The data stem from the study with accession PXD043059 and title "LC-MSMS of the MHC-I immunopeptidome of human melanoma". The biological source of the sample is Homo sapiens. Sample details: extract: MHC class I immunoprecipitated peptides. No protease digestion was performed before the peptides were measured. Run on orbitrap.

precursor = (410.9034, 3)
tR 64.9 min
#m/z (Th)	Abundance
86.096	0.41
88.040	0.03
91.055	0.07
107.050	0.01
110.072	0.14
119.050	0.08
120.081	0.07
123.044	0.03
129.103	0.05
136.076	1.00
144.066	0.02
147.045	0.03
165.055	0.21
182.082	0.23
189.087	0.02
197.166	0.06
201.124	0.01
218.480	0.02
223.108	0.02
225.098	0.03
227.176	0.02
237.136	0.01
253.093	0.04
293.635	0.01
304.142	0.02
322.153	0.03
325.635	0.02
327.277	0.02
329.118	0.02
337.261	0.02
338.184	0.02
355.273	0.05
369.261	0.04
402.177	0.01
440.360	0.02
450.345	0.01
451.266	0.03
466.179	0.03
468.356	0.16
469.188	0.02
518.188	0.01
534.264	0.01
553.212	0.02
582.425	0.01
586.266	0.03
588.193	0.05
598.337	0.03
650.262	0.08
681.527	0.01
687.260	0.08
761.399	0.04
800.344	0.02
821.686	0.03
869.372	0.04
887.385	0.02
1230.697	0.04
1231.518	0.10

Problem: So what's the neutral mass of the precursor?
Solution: 1229.688 Da, the result of (m/z minus 1.00728) times 3.

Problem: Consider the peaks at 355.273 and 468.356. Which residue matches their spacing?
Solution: The two peaks differ by 113.083; this matches leucine or isoleucine (L/I), residue mass 113.084.

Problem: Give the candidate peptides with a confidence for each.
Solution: KLILLPSHM[Oxidation]Y
Estimated probability: 99%

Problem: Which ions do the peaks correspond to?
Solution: 86.10: immonium L/I; 110.07: immonium H; 136.08: immonium Y; 182.08: y1; 225.10: internal SH; 227.18: internal LI; 293.64: y5-CH4SO²⁺; 304.14: internal PSH-H2O; 322.15: internal PSH; 325.64: y5²⁺; 327.28: a3; 329.12: y2; 337.26: b3-H2O; 355.27: b3; 402.18: y3-CH4SO; 440.36: a4; 450.35: b4-H2O; 466.18: y3; 468.36: b4; 469.19: internal PSHM[Oxidation]; 553.21: y4; 586.27: y5-CH4SO; 650.26: y5; 1230.70: precursor